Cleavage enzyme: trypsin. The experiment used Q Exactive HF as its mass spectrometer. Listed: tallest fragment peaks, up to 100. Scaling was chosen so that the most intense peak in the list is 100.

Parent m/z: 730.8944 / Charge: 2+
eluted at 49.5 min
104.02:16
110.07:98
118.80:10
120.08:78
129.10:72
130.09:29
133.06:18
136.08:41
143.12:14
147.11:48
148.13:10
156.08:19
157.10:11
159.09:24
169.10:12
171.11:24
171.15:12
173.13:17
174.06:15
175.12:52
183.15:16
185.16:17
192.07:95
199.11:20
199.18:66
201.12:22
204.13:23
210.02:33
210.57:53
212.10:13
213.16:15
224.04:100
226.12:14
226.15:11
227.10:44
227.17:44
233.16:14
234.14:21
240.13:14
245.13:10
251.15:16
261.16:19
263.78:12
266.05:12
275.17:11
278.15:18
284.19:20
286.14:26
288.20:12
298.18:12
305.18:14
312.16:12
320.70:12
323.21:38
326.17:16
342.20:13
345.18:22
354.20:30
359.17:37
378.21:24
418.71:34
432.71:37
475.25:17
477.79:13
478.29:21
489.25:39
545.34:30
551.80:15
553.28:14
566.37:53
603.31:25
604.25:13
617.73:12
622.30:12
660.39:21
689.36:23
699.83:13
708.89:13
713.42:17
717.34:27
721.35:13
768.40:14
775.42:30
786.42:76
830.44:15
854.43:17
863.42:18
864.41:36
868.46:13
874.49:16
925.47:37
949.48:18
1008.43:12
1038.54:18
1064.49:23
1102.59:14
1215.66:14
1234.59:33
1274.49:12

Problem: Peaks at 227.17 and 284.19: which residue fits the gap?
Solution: Delta = 57.02; match: glycine (G) (residue mass 57.02).

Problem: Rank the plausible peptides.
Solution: LLGLDYPGGPMLSK (almost certain, 99%)

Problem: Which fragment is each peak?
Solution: 129.10 -> y1-H2O | 130.09 -> y1-NH3 | 136.08 -> imm. Y | 147.11 -> y1 | 199.18 -> a2 | 227.17 -> b2 | 234.14 -> y2 | 284.19 -> b3 | 475.25 -> y9^2 | 689.36 -> y7 | 768.40 -> y8-H2O | 786.42 -> y8 | 868.46 -> b9-H2O | 949.48 -> y9 | 1064.49 -> y10 | 1234.59 -> y12